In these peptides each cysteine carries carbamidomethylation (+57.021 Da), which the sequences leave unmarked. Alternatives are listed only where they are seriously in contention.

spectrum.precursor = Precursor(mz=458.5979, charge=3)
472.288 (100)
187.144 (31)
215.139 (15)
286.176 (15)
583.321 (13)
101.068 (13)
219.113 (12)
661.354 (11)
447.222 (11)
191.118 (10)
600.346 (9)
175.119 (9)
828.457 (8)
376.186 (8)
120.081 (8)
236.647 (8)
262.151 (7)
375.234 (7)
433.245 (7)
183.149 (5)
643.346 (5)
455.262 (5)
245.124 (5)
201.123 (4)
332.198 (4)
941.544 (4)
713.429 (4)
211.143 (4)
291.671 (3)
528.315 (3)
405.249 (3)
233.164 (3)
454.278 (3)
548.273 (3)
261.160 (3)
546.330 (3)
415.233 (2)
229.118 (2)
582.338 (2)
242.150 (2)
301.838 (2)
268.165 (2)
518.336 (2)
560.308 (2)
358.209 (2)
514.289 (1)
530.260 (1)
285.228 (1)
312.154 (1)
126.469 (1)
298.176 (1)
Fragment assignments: y(1) = 175.119; y(2) = 262.151; y(3) = 375.234; y(4) = 472.288; y(4)(2+) = 236.647; y(5) = 600.346; y(6) = 713.429; y(7) = 828.457; y(8) = 941.544; b(2) = 215.139; b(3) = 286.176; b(4) = 433.245; b(5) = 546.330; b(6) = 661.354; y(2)-NH3 = 245.124; y(3)-NH3 = 358.209; y(4)-H2O = 454.278; y(4)-NH3 = 455.262; y(5)-H2O = 582.338; y(5)-NH3 = 583.321; y(5)-H2O(2+) = 291.671; b(3)-H2O = 268.165; b(4)-H2O = 415.233; b(5)-H2O = 528.315; b(6)-H2O = 643.346; a(2) = 187.144; a(4) = 405.249; a(5) = 518.336; internal PL-CO = 183.149; internal AF-CO = 191.118; internal LS = 201.123; internal PL = 211.143; internal AF = 219.113; internal LD = 229.118; internal FL-CO = 233.164; internal IQ = 242.150; internal FL = 261.160; internal PLS = 298.176; internal LAF = 332.198; internal FLD = 376.186; internal AFLD = 447.222; immonium F = 120.081
Proposed peptide: TLAFLDIQPLSR, probability 99%
Formula: C63H104N16O18
Monoisotopic mass: 1372.7715 Da
Error: +0.3 ppm
Share of listed intensity explained: 94%
Bonds covered: 10 of 11
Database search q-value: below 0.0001
Taxon: Sordaria macrospora
Neutral mass: 1372.772 Da

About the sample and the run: Organism of origin: Sordaria macrospora. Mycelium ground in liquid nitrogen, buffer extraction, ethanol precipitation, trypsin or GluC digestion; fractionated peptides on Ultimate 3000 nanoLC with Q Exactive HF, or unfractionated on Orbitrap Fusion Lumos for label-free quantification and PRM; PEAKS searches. The sample: strain: R19027 (wild type); genotype: wild type; genome: PRJNA391581; material: mycelium; time: 7 days; medium: BMM liquid medium; method: trypsin digestion, pH 8. Protease: trypsin.